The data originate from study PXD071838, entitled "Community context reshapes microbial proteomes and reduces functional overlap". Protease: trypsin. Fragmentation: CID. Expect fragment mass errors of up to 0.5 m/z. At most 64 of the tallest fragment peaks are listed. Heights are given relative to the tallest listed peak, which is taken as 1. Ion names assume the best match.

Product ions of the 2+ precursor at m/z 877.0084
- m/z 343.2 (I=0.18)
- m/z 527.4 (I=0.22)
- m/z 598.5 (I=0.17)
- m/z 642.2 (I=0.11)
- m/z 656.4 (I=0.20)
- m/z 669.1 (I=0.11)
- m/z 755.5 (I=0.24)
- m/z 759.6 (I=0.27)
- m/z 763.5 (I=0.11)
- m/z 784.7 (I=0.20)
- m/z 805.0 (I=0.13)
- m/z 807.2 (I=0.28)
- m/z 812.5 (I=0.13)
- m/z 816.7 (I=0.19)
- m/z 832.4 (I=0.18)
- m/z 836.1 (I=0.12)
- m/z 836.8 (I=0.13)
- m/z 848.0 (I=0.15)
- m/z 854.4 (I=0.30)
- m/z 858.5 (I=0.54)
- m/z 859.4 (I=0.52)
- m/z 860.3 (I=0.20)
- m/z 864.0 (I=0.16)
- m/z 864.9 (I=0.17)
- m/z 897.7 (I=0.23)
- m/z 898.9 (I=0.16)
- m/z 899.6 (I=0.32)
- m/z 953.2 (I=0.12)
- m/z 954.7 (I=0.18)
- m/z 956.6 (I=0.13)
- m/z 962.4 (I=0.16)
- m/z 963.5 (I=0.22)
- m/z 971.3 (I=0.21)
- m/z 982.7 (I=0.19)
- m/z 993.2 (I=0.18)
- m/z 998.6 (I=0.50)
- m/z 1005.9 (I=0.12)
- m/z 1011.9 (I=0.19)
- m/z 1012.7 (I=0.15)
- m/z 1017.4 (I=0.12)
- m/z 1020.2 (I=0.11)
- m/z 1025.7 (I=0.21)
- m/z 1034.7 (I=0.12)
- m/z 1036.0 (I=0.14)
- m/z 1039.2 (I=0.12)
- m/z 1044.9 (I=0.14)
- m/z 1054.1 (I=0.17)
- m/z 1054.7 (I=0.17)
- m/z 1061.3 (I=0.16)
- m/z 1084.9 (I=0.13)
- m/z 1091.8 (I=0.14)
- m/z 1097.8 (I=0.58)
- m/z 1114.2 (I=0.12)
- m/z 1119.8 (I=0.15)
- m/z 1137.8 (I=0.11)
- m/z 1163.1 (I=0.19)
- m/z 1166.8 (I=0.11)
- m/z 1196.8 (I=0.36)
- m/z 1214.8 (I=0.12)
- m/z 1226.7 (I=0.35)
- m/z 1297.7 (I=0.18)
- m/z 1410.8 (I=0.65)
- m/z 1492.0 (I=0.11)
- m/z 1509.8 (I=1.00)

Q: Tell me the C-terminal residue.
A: K (lysine).

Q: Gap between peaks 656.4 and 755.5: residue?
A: Subtraction gives 99.1, which matches the residue mass of valine (V) (99.1).

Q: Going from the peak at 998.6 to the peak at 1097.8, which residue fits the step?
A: The step is 99.2; valine (V) has residue mass 99.1 and matches it.

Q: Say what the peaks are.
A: y3 +VPK at 343.2 | y5 +AL at 527.4 | y6 +A at 598.5 | y8 +SV at 784.7 | y9 +D at 899.6 | y10 +V at 998.6 | y11 +V at 1097.8 | y12 +V at 1196.8 | b7 at 656.4 | b8 +V at 755.5 | b9 +V at 854.4 | b13 at 1226.7 | b14 +A at 1297.7 | b15 +L at 1410.8 | b16 +V at 1509.8

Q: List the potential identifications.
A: SGAIDIVVVDSVAALVPK
Assignment confidence: almost certain

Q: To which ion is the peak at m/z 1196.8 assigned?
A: The peak at m/z 1196.8 belongs to y12, i.e. the last 12 residues (VVVDSVAALVPK), charge 1+.

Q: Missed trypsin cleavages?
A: No missed cleavages.

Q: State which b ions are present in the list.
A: b7, b8, b9, b13, b14, b15 and b16.

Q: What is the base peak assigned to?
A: What appears at m/z 1509.8 is b16, namely the first 16 residues (SGAIDIVVVDSVAALV), charge 1+.